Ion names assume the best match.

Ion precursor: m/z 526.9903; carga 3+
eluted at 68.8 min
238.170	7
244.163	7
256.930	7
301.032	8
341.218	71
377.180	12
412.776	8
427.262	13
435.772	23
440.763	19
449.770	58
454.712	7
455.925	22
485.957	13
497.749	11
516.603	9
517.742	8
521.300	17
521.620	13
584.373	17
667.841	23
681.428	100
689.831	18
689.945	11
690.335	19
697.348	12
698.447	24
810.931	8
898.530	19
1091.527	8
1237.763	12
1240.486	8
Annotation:
ion	m/z
y5++	244.163
y7++	341.218
b8-H2O++	440.763
b8++	449.770
y6	584.373
y7	681.428
y13++	689.945
b8	898.530
Candidate: AEKLKQSLPPGLAVK
How sure: 90%
Lower-ranked matches: n/a
Elemental formula: C72H127N19O20; Explained intensity: 49%; Backbone bonds with an ion: 4 of 14; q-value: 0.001; From protein: Large ribosomal subunit protein eL38 (RPL38, P63173); Precursor neutral mass: 1577.949 Da; Residues whose order the peaks leave open: A1-E2, K3-L8, G11-K15

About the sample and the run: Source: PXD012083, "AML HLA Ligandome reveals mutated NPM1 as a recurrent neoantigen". Sampled organism(s): Homo sapiens. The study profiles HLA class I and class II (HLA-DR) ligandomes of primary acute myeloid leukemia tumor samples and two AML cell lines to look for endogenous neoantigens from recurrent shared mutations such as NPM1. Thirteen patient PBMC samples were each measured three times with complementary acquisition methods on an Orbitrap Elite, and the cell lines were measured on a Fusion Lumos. Sample conditions: material: peripheral blood mononuclear cells; clinical group: acute myeloid leukemia; extract: HLA-bound peptides (immunoprecipitation). Keep in mind that nobody digested this sample with a protease before measuring it. These are CID spectra.